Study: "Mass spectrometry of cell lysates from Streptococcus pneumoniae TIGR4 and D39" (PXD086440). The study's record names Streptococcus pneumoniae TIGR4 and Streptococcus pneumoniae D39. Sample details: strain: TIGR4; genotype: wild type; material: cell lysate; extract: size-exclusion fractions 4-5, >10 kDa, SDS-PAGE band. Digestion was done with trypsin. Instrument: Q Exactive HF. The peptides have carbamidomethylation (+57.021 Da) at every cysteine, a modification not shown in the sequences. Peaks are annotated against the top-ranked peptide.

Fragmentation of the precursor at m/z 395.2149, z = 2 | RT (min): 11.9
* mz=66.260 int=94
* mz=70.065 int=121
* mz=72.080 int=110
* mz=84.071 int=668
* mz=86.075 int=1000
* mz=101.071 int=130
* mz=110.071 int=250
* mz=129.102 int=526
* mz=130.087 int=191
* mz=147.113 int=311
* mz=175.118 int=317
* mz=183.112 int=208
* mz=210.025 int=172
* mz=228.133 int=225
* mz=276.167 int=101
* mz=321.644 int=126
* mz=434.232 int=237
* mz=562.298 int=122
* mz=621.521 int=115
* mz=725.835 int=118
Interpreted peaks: 101.071 [imm. Q], 175.118 [y1], 228.133 [b2], 276.167 [y2], 434.232 [y4], 562.298 [y5]
Candidate: LNQGTTR, very high
PTMs: none; Elemental formula: C31H56N12O12; Mass error: +1.5 ppm; Organism: Streptococcus pneumoniae; Stretches of unproven order: L1-N2, G4-T5